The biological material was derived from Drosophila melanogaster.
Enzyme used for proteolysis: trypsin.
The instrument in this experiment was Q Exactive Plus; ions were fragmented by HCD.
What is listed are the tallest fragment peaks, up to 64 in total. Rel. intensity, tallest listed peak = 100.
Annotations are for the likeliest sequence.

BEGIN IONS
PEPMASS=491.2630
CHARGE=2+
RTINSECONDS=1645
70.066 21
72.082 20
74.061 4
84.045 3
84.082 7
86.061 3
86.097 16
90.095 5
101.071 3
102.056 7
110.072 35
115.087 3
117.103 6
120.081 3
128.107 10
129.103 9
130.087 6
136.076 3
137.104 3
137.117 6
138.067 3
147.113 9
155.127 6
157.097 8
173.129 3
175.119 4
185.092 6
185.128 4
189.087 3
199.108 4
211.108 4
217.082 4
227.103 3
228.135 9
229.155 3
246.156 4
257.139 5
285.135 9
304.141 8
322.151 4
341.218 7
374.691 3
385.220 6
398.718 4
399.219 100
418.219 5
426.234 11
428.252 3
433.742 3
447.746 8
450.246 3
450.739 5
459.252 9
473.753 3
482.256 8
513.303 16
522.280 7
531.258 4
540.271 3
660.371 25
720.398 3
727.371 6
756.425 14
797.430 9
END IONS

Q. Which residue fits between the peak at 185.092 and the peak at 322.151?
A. The residue mass of histidine (H) is 137.059, which matches the gap of 137.059.

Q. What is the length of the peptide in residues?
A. It contains 8 residues.

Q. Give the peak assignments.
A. 70.066 = Imm-P, 74.061 = Imm-T, 86.097 = Imm-L/I, 110.072 = Imm-H, 120.081 = Imm-F, 157.097 = a2, 185.092 = b2, 185.128 = y1, 228.135 = internal-IN, 257.139 = internal-HF-CO, 285.135 = internal-HF, 304.141 = b3-H2O, 322.151 = b3, 399.219 = y6++, 447.746 = y7++, 482.256 = precursor-H2O++, 513.303 = y4, 660.371 = y5, 797.430 = y6

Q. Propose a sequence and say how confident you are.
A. {"SPHFINTR[Label:13C(6)15N(4)]": "near certain"}

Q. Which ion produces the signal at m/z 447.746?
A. Ion y7++ is the peak at m/z 447.746: the last 7 residues (PHFINTR), charge 2+.